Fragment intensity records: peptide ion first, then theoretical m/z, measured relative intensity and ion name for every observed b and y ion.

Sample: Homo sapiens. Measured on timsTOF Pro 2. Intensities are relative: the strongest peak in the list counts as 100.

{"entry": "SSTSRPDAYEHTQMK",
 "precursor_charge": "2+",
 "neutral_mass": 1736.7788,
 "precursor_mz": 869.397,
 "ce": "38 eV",
 "data": [[406.212,66,"y3"],[507.260,71,"y4"],[519.252,55,"b5"],[644.318,82,"y5"],[731.332,80,"b7"],[773.361,100,"y6"],[802.369,51,"b8"],[936.424,55,"y7"],[965.432,16,"b9"],[1007.461,30,"y8"],[1094.475,57,"b10"],[1219.541,88,"y10"],[1231.534,61,"b11"],[1332.582,40,"b12"],[1460.640,13,"b13"],[1462.674,30,"y12"]]}

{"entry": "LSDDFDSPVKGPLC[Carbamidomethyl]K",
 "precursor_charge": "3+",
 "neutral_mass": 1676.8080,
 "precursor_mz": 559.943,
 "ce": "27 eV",
 "data": [[307.143,47,"y2"],[493.279,52,"y9²⁺"],[517.280,12,"y4"],[550.792,100,"y10²⁺"],[574.302,31,"y5"],[578.246,39,"b5"],[624.326,58,"y11²⁺"],[681.840,42,"y12²⁺"],[702.397,38,"y6"],[739.353,45,"y13²⁺"],[782.869,76,"y14²⁺"],[898.518,50,"y8"],[1100.577,11,"y10"],[1247.645,8,"y11"]]}

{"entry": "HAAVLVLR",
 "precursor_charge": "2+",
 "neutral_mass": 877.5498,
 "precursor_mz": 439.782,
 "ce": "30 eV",
 "data": [[209.103,39,"b2"],[379.209,47,"b4"],[500.355,26,"y4"],[670.461,53,"y6"],[741.498,100,"y7"]]}

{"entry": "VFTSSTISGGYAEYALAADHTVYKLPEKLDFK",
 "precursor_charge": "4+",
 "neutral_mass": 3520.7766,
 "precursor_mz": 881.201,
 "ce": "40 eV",
 "data": [[247.144,100,"b2"],[294.181,81,"y2"],[348.192,84,"b3"],[435.224,61,"b4"],[522.292,19,"y4"],[623.304,79,"b6"],[650.387,53,"y5"],[690.400,49,"y11²⁺"],[809.454,31,"y13²⁺"],[866.967,36,"y14²⁺"],[876.483,35,"y7"],[902.486,95,"y15²⁺"],[938.004,40,"y16²⁺"],[989.567,13,"y8"],[994.546,19,"y17²⁺"],[1021.479,17,"b20²⁺"],[1030.065,85,"y18²⁺"],[1100.526,31,"b11"],[1111.596,95,"y19²⁺"],[1176.118,39,"y20²⁺"],[1211.636,55,"y21²⁺"],[1300.606,28,"b13"],[1321.679,45,"y23²⁺"],[1350.189,27,"y24²⁺"],[1379.793,15,"y11"],[1393.705,49,"y25²⁺"],[1450.247,89,"y26²⁺"]]}

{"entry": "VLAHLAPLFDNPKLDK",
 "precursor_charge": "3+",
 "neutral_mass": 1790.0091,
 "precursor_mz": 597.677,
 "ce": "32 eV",
 "data": [[375.224,15,"y3"],[415.224,48,"y7²⁺"],[421.256,15,"b4"],[503.319,62,"y4"],[534.340,100,"b5"],[593.827,30,"y10²⁺"],[600.372,12,"y5"],[605.377,93,"b6"],[629.346,72,"y11²⁺"],[714.414,61,"y6"],[754.417,32,"y13²⁺"],[815.514,25,"b8"],[829.441,23,"y7"],[976.510,31,"y8"],[1077.609,12,"b10"],[1089.594,12,"y9"],[1186.647,35,"y10"],[1370.768,32,"y12"]]}

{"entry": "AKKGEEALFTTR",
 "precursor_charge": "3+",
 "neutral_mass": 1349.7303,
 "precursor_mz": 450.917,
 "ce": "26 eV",
 "data": [[276.167,31,"y2"],[377.214,96,"y3"],[514.298,79,"b5"],[524.283,92,"y4"],[576.306,55,"y10²⁺"],[637.367,49,"y5"],[640.354,100,"y11²⁺"],[643.341,73,"b6"],[708.404,14,"y6"],[714.378,78,"b7"],[827.462,42,"b8"]]}

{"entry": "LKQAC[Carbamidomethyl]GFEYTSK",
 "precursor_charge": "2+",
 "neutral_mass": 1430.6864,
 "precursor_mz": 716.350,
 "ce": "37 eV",
 "data": [[234.145,41,"y2"],[242.186,69,"b2"],[335.193,19,"y3"],[370.245,100,"b3"],[441.282,22,"b4"],[498.256,7,"y4"],[601.313,25,"b5"],[627.298,36,"y5"],[774.367,12,"y6"],[805.403,28,"b7"],[831.388,15,"y7"],[991.419,15,"y8"],[1062.456,7,"y9"],[1097.508,8,"b9"],[1190.515,43,"y10"]]}

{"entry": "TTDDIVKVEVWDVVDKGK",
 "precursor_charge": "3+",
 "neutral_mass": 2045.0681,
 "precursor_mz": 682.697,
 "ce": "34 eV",
 "data": [[433.157,23,"b4"],[447.256,12,"y4"],[473.753,50,"y8²⁺"],[501.261,28,"b9²⁺"],[546.241,28,"b5"],[546.325,79,"y5"],[637.343,43,"y11²⁺"],[645.309,37,"b6"],[645.393,15,"y6"],[701.348,77,"b12²⁺"],[701.390,28,"y12²⁺"],[750.925,41,"y13²⁺"],[760.420,87,"y7"],[773.404,15,"b7"],[864.980,52,"y15²⁺"],[922.494,100,"y16²⁺"],[946.499,42,"y8"],[950.489,29,"b17²⁺"],[973.017,36,"y17²⁺"],[1001.515,64,"b9"],[1045.568,12,"y9"],[1100.583,29,"b10"],[1174.610,65,"y10"],[1273.679,31,"y11"],[1401.690,64,"b12"],[1401.774,65,"y12"],[1500.758,44,"b13"]]}

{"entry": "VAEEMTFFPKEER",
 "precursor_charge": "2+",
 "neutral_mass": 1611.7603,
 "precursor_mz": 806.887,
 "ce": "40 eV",
 "data": [[300.155,100,"b3"],[304.162,73,"y2"],[429.198,83,"b4"],[433.204,27,"y3"],[560.238,12,"b5"],[561.299,12,"y4"],[658.352,95,"y5"],[661.286,31,"b6"],[805.420,63,"y6"],[808.355,30,"b7"],[952.489,90,"y7"],[1053.536,73,"y8"],[1184.577,26,"y9"],[1313.620,27,"y10"],[1438.656,12,"b12"],[1442.662,57,"y11"],[1513.699,33,"y12"]]}